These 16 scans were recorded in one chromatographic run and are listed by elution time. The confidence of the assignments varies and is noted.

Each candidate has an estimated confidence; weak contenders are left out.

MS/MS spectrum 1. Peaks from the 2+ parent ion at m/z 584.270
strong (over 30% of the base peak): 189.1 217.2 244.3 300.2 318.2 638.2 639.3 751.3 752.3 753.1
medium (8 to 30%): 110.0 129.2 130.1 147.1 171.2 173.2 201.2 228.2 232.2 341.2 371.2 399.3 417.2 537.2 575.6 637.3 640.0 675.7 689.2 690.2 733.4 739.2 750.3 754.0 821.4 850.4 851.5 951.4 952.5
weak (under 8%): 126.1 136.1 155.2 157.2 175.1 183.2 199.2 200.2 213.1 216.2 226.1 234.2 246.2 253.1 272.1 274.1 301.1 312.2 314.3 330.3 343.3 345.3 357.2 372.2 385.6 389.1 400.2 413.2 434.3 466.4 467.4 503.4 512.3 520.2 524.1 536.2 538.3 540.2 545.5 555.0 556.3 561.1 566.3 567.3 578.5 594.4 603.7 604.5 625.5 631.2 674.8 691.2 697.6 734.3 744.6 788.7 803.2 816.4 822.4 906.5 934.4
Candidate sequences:
* SETVLTCSN(deam)GR, probable
Formula: C45H78N14O20S | Explained intensity: 48% | Protein match: Integrin alpha-3 (Itga3, Q62470) | Neutral mass: 1166.525 Da
Explained peaks: 751.3 y7, 638.2 y6, 300.2 b3-H2O, 217.2 b2, 639.3 y6 isotope, 752.3 y7 isotope, 318.2 b3, 189.1 a2, 232.2 y2, 951.4 y9, 850.4 y8, 399.3 b4-H2O, 537.2 y5, 575.6 precursor-H2O²⁺, 952.5 y9 isotope, 851.5 y8 isotope, 821.4 b8, 733.4 y7-H2O, 417.2 b4, 434.3 y4, 538.3 y5 isotope, 934.4 y9-NH3, 175.1 y1, 520.2 y5-NH3, 512.3 b5-H2O, 822.4 b8 isotope, 199.2 b2-H2O, 389.1 a4

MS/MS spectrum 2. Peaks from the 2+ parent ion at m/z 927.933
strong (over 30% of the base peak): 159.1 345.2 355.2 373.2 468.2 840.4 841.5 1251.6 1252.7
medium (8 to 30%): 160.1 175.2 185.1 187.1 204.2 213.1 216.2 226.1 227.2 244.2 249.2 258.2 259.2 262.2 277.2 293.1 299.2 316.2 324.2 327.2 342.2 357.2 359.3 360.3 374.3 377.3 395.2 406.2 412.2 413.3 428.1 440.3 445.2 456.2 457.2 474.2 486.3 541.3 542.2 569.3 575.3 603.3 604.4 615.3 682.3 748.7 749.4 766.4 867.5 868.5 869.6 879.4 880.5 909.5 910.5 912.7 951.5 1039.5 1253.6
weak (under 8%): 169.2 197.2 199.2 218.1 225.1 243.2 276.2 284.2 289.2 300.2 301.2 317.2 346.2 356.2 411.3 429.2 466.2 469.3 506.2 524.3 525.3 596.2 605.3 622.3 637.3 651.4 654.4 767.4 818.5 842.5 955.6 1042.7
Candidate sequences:
* TGWEEPDAQPQELPEK via the M+1 peak, confident
Formula: C81H120N20O30 | Explained intensity: 33% | Protein match: Killer cell lectin-like receptor subfamily G member 2 (Klrg2, Q3UM83) | Neutral mass: 1853.851 Da (M+1 peak)
Explained peaks: 840.4 y7, 373.2 y3, 1251.6 y11, 1252.7 y11 isotope, 841.5 y7 isotope, 355.2 y3-H2O, 345.2 b3, 474.2 b4, 486.3 y4, 327.2 b3-H2O, 603.3 b5, 456.2 b4-H2O, 258.2 y2-H2O, 374.3 y3 isotope, 1039.5 y9, 575.3 a5, 615.3 y5, 682.3 b6-H2O, 951.5 y8-NH3, 276.2 y2

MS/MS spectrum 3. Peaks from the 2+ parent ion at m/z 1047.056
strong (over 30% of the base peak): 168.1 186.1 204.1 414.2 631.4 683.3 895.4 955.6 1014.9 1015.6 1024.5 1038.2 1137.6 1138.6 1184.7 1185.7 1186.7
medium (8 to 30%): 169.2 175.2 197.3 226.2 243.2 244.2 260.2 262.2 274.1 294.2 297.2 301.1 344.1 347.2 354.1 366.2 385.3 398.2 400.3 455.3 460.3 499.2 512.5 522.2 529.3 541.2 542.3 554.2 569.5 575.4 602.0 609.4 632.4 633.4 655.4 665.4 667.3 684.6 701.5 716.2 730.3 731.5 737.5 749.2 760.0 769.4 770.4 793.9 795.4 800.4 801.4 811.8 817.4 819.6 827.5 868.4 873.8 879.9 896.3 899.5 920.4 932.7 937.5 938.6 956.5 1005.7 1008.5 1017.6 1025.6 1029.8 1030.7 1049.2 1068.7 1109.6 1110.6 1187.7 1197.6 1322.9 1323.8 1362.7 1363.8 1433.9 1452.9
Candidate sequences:
* LDRNPSPDELPQVGNLSLK via the M+1 peak, confident
Formula: C90H150N26O31 | Explained intensity: 33% | Protein match: Monocyte differentiation antigen CD14 (Cd14, P10810) | Neutral mass: 2092.097 Da (M+1 peak)
Explained peaks: 1137.6 b10, 1024.5 b9, 955.6 y9, 1138.6 b10 isotope, 895.4 b8, 631.4 y6, 683.3 b6, 499.2 b4, 956.5 y9 isotope, 1025.6 b9 isotope, 347.2 y3, 1109.6 a10, 260.2 y2, 896.3 b8 isotope, 932.7 y17²⁺, 730.3 y7, 1068.7 y10, 1362.7 b12, 385.3 b3, 460.3 y4, 632.4 y6 isotope, 655.4 a6, 1363.8 b12 isotope, 938.6 y9-NH3, 243.2 y2-NH3, 665.4 b6-H2O, 1197.6 y11

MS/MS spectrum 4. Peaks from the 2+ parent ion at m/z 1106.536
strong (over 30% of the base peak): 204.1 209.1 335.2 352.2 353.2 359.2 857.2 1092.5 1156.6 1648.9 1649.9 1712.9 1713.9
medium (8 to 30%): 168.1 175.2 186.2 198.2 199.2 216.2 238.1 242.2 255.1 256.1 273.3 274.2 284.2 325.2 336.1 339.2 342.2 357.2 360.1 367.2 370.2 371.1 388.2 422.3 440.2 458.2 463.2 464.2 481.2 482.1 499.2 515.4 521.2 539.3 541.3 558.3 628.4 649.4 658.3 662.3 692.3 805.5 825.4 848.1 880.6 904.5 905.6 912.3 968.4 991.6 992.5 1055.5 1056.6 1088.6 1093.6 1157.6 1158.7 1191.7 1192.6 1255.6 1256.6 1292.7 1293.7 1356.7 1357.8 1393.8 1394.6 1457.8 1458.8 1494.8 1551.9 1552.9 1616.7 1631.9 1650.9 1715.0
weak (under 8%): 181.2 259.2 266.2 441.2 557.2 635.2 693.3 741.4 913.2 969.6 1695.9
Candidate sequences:
* EPGSQPGTTTVTSYLSM(ox)VPSR via the M+1 peak, confident
Formula: C93H151N25O35S | Explained intensity: 32% | Protein match: Cd155 (Pvr, Q91WP1) | Neutral mass: 2211.057 Da (M+1 peak)
Explained peaks: 209.1 b2-H2O, 359.2 y3, 1712.9 y16, 1156.6 y10, 857.2 y16²⁺, 1157.6 y10 isotope, 481.2 b5-H2O, 692.3 y6, 458.2 y4, 499.2 b5, 805.5 y7, 628.4 y11²⁺, 256.1 a3, 1055.5 y9 or b11, 1356.7 y12, 1457.8 y13, 175.2 y1, 1255.6 y11, 1458.8 y13 isotope, 199.2 a2, 1256.6 y11 isotope, 342.2 y3-NH3, 360.1 y3 isotope, 968.4 y8, 284.2 b3, 635.2 b7-H2O, 693.3 y6 isotope, 266.2 b3-H2O, 969.6 y8 isotope, 1695.9 y16-NH3

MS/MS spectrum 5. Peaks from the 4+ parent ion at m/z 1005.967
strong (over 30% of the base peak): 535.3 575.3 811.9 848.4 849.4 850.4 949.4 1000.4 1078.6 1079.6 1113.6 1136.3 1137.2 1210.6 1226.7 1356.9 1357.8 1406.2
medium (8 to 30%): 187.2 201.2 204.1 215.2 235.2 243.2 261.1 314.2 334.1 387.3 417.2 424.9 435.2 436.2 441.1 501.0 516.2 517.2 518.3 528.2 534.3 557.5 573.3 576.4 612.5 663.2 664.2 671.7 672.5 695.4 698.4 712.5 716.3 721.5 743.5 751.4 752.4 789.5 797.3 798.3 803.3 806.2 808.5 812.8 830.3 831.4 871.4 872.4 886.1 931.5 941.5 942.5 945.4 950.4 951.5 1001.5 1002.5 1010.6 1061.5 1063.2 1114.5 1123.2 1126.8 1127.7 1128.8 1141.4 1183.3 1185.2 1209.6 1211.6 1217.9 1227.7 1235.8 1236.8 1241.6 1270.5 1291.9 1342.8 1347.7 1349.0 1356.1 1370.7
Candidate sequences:
* DQQRLTEELQTVEN(deam)GYHDNPTLEVMETPSEMQEK via the M+1 peak, likely
* DQQRLTEELQTVENGYHDNPTLEVMETPSEMQEK via the M+2 peak, unlikely
* DQQRLTEELQTVENGYHDN(deam)PTLEVMETPSEMQEK via the M+1 peak, unlikely
Protein match: Podocalyxin (Podxl, Q9R0M4) | Neutral mass: 4019.839 Da (M+1 peak)
Explained peaks under the best match: 848.4 y7, 1136.3 b19²⁺, 1356.9 b23²⁺, 849.4 y7 isotope, 1226.7 b21-H2O²⁺, 1000.4 b8, 1078.6 y9, 949.4 y8, 535.3 y4, 1113.6 b9, 1406.2 b24²⁺, 950.4 y8 isotope, 501.0 b8²⁺, 1114.5 b9 isotope, 424.9 y7²⁺, 1001.5 b8 isotope, 1209.6 y10, 1235.8 b21²⁺, 751.4 y6, 557.5 b9²⁺, 528.2 b4, 1241.6 b10, 871.4 b7, 1061.5 y9-NH3, 387.3 y3-NH3, 1185.2 b20²⁺, 931.5 y8-H2O, 721.5 b12²⁺

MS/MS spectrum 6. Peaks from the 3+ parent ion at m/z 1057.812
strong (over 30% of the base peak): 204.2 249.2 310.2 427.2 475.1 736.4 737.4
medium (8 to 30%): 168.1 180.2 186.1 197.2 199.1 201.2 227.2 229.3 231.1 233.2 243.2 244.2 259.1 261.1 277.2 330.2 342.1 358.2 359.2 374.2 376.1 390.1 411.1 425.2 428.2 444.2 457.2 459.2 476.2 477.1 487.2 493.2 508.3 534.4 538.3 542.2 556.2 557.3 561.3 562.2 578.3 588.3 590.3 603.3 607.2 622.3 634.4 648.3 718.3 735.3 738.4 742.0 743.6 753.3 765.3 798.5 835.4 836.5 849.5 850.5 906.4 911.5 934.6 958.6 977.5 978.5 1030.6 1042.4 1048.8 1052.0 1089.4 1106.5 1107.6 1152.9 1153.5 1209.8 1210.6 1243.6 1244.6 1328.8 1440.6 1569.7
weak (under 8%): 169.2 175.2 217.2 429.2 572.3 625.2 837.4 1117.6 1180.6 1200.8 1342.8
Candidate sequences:
* EFTDLM(ox)IEMEDQTNDVHEAGIPTLDYK via the M+1 peak, probable
Formula: C136H208N32O51S2 | Explained intensity: 41% | Neutral mass: 3170.414 Da (M+1 peak)
Explained peaks: 736.4 y6, 310.2 y2, 249.2 a2, 737.4 y6 isotope, 475.1 b4-H2O, 977.5 y9, 425.2 y3, 1243.6 y11, 718.3 y6-H2O, 277.2 b2, 1106.5 y10, 958.6 y17²⁺, 906.4 y8, 588.3 b5-H2O, 538.3 y4, 578.3 a5, 493.2 b4, 622.3 y5-NH3 or y11²⁺, 849.5 y7, 1244.6 y11 isotope, 1107.6 y10 isotope, 259.1 b2-H2O, 753.3 b6, 978.5 y9 isotope, 735.3 b6-H2O, 476.2 b4-H2O isotope, 1209.8 y21²⁺, 1342.8 y12, 1200.8 y21-H2O²⁺

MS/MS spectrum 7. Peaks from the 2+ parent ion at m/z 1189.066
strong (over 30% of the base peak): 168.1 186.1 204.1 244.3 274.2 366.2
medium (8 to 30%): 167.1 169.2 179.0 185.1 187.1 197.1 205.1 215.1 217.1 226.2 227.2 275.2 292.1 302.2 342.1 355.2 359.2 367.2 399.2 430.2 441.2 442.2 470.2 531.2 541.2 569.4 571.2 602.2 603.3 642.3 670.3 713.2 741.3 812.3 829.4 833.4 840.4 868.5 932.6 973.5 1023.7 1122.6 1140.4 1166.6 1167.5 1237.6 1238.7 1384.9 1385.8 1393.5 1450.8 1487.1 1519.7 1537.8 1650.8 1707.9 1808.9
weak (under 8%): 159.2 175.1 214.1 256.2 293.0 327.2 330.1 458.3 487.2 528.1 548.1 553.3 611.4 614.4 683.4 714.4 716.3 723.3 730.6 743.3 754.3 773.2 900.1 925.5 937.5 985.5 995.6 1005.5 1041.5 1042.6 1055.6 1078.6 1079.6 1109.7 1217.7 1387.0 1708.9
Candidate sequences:
* VPEDQTGLSGGVASFVCQATGEPK, confident
Formula: C101H161N27O37S | Explained intensity: 29% | Protein match: Receptor-type tyrosine-protein phosphatase F (Ptprf, A2A8L5) | Neutral mass: 2376.117 Da
Explained peaks: 244.3 y2, 1537.8 y16, 1237.6 y12, 833.4 y8, 1450.8 y15, 531.2 y5, 197.1 b2, 1808.9 y19, 569.4 b5, 602.2 y6, 1166.6 y11, 227.2 y2-NH3, 226.2 y2-H2O, 355.2 y3-H2O, 642.3 a6, 670.3 b6, 441.2 b4, 1122.6 b12-H2O, 1707.9 y18, 430.2 y4, 1650.8 y17, 541.2 a5, 1238.7 y12 isotope, 840.4 b8, 1519.7 y16-H2O, 1167.5 y11 isotope, 1079.6 y10, 1041.5 b11, 730.6 y7, 1708.9 y18 isotope

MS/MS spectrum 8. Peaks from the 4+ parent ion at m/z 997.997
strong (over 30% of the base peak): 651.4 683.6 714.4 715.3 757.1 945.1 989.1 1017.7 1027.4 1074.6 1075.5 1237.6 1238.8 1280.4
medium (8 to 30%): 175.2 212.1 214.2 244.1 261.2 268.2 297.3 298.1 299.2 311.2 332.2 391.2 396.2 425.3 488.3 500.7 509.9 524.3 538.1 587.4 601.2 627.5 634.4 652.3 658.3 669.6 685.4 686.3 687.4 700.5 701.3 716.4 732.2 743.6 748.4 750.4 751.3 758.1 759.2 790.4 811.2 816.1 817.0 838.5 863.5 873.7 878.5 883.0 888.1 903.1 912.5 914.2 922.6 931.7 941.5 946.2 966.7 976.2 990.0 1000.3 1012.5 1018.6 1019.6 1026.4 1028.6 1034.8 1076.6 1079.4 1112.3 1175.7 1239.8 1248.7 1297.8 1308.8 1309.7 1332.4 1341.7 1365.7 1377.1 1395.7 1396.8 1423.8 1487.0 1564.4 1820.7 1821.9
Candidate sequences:
* YRGSHIPESPLQFYVNYPNSGSVSAYGPGLVYGVANK via the M+1 peak, likely
* YRGSHIPESPLQFYVNYPN(deam)SGSVSAYGPGLVYGVANK, unlikely
Neutral mass: 3987.959 Da (M+1 peak)
Explained peaks under the best match: 714.4 b6, 1074.6 y11, 1027.4 b9, 1237.6 y12 or b11, 651.4 y6, 683.6 b12²⁺, 945.1 b16²⁺, 1075.5 y11 isotope, 715.3 b6 isotope, 757.1 b13²⁺, 488.3 y5, 750.4 y7, 601.2 b5, 686.3 a6, 652.3 y6 isotope, 1026.4 b17²⁺, 332.2 y3, 888.1 b15²⁺, 1175.7 b20²⁺ or y33³⁺, 261.2 y2, 838.5 b14²⁺, 1821.9 y19-H2O, 1308.8 y13, 1028.6 b9 isotope, 863.5 y8, 751.3 y7 isotope, 1395.7 y14, 1309.7 y13 isotope, 1365.7 b12

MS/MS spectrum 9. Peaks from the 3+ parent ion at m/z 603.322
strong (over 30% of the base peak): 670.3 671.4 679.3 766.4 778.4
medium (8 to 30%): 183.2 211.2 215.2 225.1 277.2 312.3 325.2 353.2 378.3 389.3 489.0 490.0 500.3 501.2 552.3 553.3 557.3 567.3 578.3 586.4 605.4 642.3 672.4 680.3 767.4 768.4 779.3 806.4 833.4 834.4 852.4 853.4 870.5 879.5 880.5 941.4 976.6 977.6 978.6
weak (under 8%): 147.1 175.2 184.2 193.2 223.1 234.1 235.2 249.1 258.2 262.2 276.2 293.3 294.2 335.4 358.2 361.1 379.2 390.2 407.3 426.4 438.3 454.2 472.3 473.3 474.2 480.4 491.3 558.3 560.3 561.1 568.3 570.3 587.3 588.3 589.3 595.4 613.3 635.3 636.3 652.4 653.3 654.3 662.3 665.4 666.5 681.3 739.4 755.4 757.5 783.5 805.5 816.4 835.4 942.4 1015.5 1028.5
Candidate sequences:
* HDGGSKILGYIVEYQK via the M+1 peak, probable
Formula: C82H127N21O25 | Explained intensity: 14% | Protein match: Titin (Ttn, A2ASS6) | Neutral mass: 1806.944 Da (M+1 peak)
Explained peaks: 778.4 y14²⁺, 766.4 b14²⁺, 500.3 y8²⁺ or y13³⁺, 557.3 y9²⁺ or y15³⁺, 567.3 y4, 225.1 a2, 613.3 y10²⁺, 454.2 b5, 438.3 y3, 147.1 y1, 1028.5 b10

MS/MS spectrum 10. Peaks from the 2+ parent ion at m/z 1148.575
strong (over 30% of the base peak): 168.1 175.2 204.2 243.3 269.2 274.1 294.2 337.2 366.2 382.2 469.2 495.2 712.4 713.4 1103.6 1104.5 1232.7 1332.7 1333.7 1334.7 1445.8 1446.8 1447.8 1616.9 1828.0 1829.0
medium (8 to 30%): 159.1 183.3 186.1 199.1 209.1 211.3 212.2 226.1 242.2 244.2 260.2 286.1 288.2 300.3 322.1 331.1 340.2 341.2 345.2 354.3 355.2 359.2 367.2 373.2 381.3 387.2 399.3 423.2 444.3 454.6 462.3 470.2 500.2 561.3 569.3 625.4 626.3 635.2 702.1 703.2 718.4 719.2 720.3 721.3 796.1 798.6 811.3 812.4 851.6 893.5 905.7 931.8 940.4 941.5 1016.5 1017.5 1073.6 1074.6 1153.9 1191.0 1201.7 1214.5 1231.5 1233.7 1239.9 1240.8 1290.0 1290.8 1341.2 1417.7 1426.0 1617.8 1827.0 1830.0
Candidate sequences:
* EPLEPN(deam)GIITQYEVSYSSIR, probable
Formula: C102H158N24O36 | Explained intensity: 25% | Neutral mass: 2295.135 Da
Explained peaks: 1828.0 y16, 1829.0 y16 isotope, 1332.7 y11, 1103.6 y9, 1445.8 y12, 175.2 y1, 712.4 y6, 469.2 b4, 940.4 y8, 199.1 a2, 811.3 y7, 340.2 b3, 720.3 b7-H2O, 625.4 y5, 444.3 y4-H2O, 1231.5 y10, 851.6 b8, 288.2 y2, 209.1 b2-H2O, 462.3 y4

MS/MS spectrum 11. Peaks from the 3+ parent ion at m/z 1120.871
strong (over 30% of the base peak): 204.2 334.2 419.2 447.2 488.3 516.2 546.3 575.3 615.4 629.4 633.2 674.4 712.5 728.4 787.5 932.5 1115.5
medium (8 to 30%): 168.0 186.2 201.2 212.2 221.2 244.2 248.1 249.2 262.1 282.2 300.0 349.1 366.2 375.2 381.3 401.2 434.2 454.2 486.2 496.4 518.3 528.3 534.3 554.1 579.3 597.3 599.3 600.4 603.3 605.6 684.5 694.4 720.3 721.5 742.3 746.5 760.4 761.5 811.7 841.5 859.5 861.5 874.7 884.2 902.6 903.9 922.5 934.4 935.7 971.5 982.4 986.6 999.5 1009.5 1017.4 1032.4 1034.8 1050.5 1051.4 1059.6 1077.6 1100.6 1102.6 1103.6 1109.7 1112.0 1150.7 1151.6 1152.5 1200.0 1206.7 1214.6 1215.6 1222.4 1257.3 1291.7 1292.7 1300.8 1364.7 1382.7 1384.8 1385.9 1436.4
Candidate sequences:
* TFPNHYSIVTGLYEESHGIVANSMYDSVTK via the M+1 peak, confident
Formula: C150H223N37O49S | Explained intensity: 16% | Protein match: Bis(5'-adenosyl)-triphosphatase enpp4 (Enpp4, Q8BTJ4) | Neutral mass: 3359.591 Da (M+1 peak)
Explained peaks: 1115.5 y10, 712.5 y6, 248.1 y2, 1384.8 y13, 1300.8 y24²⁺, 760.4 b6, 1214.6 y11, 434.2 y4, 597.3 b5, 1100.6 y20²⁺, 1017.4 b18²⁺, 1059.6 b9, 1257.3 y23²⁺, 694.4 y6-H2O, 742.3 b6-H2O, 221.2 a2, 579.3 b5-H2O, 1385.9 y13 isotope

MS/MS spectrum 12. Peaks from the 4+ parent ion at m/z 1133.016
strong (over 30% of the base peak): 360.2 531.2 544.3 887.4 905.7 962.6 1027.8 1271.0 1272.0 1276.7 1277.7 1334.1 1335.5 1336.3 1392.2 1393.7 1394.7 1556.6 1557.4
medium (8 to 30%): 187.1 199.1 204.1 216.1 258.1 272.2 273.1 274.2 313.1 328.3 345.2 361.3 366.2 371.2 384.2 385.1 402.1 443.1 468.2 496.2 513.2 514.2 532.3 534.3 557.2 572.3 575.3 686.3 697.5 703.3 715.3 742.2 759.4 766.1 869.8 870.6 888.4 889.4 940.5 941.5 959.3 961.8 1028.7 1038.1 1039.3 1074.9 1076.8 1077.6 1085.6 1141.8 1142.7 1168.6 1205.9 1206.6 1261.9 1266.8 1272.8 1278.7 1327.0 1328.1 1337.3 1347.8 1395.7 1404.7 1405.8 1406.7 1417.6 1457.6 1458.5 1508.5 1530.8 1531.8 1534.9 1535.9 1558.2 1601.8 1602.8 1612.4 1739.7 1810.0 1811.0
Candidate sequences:
* ADSQEPSPFDSQQPTMLEEEEVMIAHAHPQ(deam)EVYNEYVPR, likely
* ADSQEPSPFDSQQPTMLEEEEVMIAHAHPQEVYNEYVPR via the M+1 peak, unlikely
Neutral mass: 4528.035 Da
Explained peaks under the best match: 1556.6 y26²⁺, 1335.5 y22²⁺, 531.2 b5, 1271.0 y21²⁺, 1392.2 y23²⁺, 962.6 y16²⁺, 1077.6 y18²⁺, 384.2 b4-H2O, 1206.6 y20²⁺, 402.1 b4, 534.3 y4, 513.2 b5-H2O, 1457.6 y24²⁺, 715.3 b7, 940.5 y7, 759.4 y6-H2O, 272.2 y2, 187.1 b2, 1168.6 y9, 959.3 b9, 1739.7 y14, 1417.6 b13, 532.3 b5 isotope, 1508.5 y25²⁺, 371.2 y3

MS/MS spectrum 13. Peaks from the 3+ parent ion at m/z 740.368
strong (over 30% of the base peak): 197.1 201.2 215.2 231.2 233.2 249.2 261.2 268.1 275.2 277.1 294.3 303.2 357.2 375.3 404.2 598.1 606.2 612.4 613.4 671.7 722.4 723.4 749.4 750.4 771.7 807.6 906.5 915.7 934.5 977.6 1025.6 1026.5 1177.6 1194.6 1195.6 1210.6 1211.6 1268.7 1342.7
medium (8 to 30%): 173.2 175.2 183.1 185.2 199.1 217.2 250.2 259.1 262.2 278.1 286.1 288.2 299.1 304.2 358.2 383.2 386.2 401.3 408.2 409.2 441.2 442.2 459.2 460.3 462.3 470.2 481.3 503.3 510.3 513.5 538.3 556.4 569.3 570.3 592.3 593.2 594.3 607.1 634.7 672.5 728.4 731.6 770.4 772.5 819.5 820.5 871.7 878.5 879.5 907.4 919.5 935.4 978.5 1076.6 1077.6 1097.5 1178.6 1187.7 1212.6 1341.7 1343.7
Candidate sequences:
* EFLSEASIMGQ(deam)FEHPNIIR, probable
Formula: C99H151N25O31S | Explained intensity: 37% | Protein match: Ephrin type-B receptor 4 (Ephb4, P54761) | Neutral mass: 2218.082 Da
Explained peaks: 249.2 a2, 612.4 y5, 1194.6 b11, 277.1 b2, 671.7 y11²⁺ or b12²⁺, 1195.6 b11 isotope, 598.1 b11²⁺, 613.4 y5 isotope, 375.3 y6²⁺, 807.6 y14²⁺, 1211.6 y10, 749.4 y6, 606.2 y10²⁺ or b5, 915.7 y16²⁺, 1342.7 y11, 1025.6 y8, 201.2 y3²⁺, 175.2 y1, 288.2 y2, 1341.7 b12, 878.5 y7, 728.4 y12²⁺, 1212.6 y10 isotope, 259.1 b2-H2O, 459.2 b4-H2O, 1343.7 y11 isotope, 401.3 y3, 513.5 y8²⁺

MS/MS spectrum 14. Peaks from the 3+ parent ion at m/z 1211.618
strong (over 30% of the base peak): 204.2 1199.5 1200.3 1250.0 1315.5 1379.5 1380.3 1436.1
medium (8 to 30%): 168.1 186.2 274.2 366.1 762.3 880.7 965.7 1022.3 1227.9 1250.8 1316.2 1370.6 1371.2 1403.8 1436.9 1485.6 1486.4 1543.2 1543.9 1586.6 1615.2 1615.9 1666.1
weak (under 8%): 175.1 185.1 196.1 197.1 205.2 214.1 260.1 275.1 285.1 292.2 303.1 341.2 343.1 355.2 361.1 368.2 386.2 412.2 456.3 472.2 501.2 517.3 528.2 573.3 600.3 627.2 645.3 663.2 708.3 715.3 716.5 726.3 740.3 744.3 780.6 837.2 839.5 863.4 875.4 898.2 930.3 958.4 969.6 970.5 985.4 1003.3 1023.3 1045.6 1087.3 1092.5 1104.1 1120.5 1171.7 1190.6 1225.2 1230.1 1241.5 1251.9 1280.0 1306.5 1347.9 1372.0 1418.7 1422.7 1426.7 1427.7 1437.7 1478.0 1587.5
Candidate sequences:
* GSSATGSDVIQMTPQEIAVSLRPGEQTTFQLQ(deam)VR, possible
* GSSATGSDVIQMTPQEIAVSLRPGEQTTFQ(deam)LQVR, unlikely
* GSSATGSDVIQMTPQ(deam)EIAVSLRPGEQTTFQLQVR, unlikely
* GSSATGSDVIQMTPQEIAVSLRPGEQTTFQLQVR via the M+1 peak, unlikely
Neutral mass: 3631.832 Da
Explained peaks under the best match: 1199.5 y21²⁺, 1379.5 y24²⁺, 1436.1 y25²⁺, 1315.5 y23²⁺ or b14-NH3, 1250.0 y22²⁺, 204.2 a3, 1485.6 y26²⁺, 1615.2 y29²⁺, 274.2 y2, 1666.1 y30²⁺, 1543.2 y27²⁺, 1022.3 y18²⁺, 1586.6 y28²⁺, 762.3 b9, 744.3 b9-H2O, 175.1 y1, 663.2 b8, 214.1 b3-H2O, 1087.3 y19²⁺, 285.1 b4-H2O, 875.4 b10, 1003.3 b11, 303.1 b4

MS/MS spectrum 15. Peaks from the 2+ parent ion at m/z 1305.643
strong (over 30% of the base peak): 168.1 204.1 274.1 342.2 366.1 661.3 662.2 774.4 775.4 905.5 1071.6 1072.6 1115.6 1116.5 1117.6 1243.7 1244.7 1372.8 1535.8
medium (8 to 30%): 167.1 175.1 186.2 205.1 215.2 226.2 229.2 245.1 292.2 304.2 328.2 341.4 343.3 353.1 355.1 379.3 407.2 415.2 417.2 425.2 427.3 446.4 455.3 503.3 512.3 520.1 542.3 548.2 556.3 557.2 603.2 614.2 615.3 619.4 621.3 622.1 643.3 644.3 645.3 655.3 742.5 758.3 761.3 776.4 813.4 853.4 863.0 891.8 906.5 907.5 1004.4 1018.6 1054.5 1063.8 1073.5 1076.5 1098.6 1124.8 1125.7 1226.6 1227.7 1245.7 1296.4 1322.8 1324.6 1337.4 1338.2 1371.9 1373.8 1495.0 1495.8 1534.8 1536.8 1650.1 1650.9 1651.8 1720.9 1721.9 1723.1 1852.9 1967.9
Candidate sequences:
* LDLITSDMADYQQ(deam)PLMIGTGTVAR, possible
* LDLITSDMADYQ(deam)QPLMIGTGTVAR, unlikely
Protein match: Discoidin, CUB and LCCL domain-containing protein 1 (Dcbld1, Q9D4J3) | Neutral mass: 2609.271 Da
Explained peaks under the best match: 1115.6 y11, 661.3 y7, 1116.5 y11 isotope, 342.2 b3, 1535.8 y14, 1244.7 y12, 905.5 y9, 1372.8 y13, 662.2 y7 isotope, 774.4 y8, 503.3 y5, 229.2 b2 or y2-NH3, 1536.8 y14 isotope, 1650.9 y15, 1373.8 y13 isotope, 1852.9 y17, 643.3 b6, 906.5 y9 isotope, 758.3 b7, 1721.9 y16, 1651.8 y15 isotope, 1967.9 y18, 1227.7 y12-NH3, 1098.6 y11-NH3, 556.3 b5, 455.3 b4, 1226.6 y12-H2O, 1245.7 y12 isotope, 427.3 a4, 1018.6 y10, 446.4 y4, 175.1 y1, 328.2 y3-NH3

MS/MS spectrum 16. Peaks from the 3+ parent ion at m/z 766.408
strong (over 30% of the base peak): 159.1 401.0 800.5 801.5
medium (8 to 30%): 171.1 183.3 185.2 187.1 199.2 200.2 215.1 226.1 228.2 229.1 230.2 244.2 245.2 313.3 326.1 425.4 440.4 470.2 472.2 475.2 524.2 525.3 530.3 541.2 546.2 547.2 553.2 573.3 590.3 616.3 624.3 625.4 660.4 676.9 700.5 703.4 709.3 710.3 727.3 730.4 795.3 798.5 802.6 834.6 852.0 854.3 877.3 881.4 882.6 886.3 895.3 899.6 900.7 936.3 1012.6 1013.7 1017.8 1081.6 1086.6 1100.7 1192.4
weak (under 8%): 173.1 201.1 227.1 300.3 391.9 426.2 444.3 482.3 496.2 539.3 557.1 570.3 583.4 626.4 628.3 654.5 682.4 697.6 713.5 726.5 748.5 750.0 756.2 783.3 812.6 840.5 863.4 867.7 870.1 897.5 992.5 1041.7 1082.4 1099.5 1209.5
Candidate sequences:
* VVNLN(deam)GELGDSWIVPLDNLTK, confident
Formula: C103H165N25O34 | Explained intensity: 37% | Protein match: Podocalyxin (Podxl, Q9R0M4) | Neutral mass: 2296.202 Da
Explained peaks: 800.5 y7, 801.5 y7 isotope, 159.1 imm(W), 401.0 y7²⁺, 899.6 y8, 590.3 y5, 171.1 a2, 475.2 y4, 541.2 b5, 313.3 b3, 703.4 y6, 199.2 b2, 1012.6 y9 or b10, 573.3 y5-NH3, 230.2 y2-H2O, 727.3 b7, 710.3 b7-NH3, 524.2 b5-NH3, 709.3 b7-H2O, 840.5 b8, 897.5 b9

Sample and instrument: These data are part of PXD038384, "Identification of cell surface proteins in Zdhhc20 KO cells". The origin of the sample is Mus musculus. ZDHHC20, a palmitoyl transferase found in an shRNA screen to promote the metastatic outgrowth of pancreatic cancer cells, was knocked out by CRISPR/Cas9 in mouse pancreatic cancer cells. The cell surface proteome of the knockout cells was compared with that of the parental cells. Digest: trypsin. MS/MS on Orbitrap Fusion Lumos, fragmentation by HCD. Low-resolution MS/MS; allow 0.5 m/z on fragment masses.